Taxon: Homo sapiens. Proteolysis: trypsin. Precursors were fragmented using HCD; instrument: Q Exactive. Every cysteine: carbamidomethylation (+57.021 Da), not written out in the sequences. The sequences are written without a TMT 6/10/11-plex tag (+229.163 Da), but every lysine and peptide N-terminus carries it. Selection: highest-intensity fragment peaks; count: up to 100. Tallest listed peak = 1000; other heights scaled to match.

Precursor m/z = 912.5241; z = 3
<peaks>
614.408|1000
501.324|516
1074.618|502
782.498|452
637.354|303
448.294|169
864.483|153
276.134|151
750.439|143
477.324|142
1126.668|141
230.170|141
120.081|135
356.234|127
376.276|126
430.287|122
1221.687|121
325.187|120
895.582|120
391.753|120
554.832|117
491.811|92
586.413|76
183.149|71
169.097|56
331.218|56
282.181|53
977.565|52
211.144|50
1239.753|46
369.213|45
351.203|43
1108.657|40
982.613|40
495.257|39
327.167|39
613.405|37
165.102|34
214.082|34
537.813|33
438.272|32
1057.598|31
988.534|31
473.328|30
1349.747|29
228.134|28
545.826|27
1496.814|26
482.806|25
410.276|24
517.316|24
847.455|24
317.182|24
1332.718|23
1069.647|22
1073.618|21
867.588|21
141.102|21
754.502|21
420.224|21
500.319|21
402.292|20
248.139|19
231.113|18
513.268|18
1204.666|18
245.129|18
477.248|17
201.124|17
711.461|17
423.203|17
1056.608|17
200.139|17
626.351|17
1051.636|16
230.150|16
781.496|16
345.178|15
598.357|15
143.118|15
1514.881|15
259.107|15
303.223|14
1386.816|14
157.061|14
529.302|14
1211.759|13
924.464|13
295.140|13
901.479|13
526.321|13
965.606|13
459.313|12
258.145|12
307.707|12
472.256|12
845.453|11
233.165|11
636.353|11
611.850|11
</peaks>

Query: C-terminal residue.
K, that is, lysine.

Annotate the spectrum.
376.276 (y1+ +K); 477.324 (y2+ +T); 637.354 (y3+ +C); 750.439 (y4+ +L); 864.483 (y5+ +N); 977.565 (y6+ +L); 1074.618 (y7+ +P); 537.813 (y7++); 1221.687 (y8+ +F); 1349.747 (y9+ +Q); 1496.814 (y10+ +F); 331.218 (b1+ +T); 430.287 (b2+ +V); 501.324 (b3+ +A); 614.408 (b4+ +I); 711.461 (b5+ +P); 782.498 (b6+ +A); 895.582 (b7+ +L); 982.613 (b8+ +S); 1069.647 (b9+ +S); 1126.668 (b10+ +G); 1239.753 (b11+ +I); 1386.816 (b12+ +F); 1514.881 (b13+ +Q); 459.313 (y2-H2O+); 847.455 (y5-NH3+); 1056.608 (y7-H2O+); 1057.598 (y7-NH3+); 529.302 (y7-NH3++); 1204.666 (y8-NH3+); 1332.718 (y9-NH3+); 1051.636 (b9-H2O+); 1108.657 (b10-H2O+); 303.223 (a1+); 402.292 (a2+); 473.328 (a3+); 586.413 (a4+); 754.502 (a6+); 867.588 (a7+); 1211.759 (a11+); 141.102 (int PA-CO); 169.097 (int PA); 183.149 (int IP-CO); 200.139 (int LN-CO); 201.124 (int LS); 211.144 (int IP); 228.134 (int LN); 245.129 (int FP); 248.139 (int FQ-CO); 258.145 (int SGI); 276.134 (int FQ); 282.181 (int AIP); 325.187 (int PLN); 345.178 (int LSSG); 369.213 (int PALS); 423.203 (int FQF); 438.272 (int PLNL); 472.256 (int FPLN); 513.268 (int PALSSG); 120.081 (imm F); 230.170 (cleaved tag)

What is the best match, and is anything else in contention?
TVAIPALSSGIFQFPLNLCTK - very high, 99%

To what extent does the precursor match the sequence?
The calculated m/z is 912.5239, so the error is +0.3 ppm.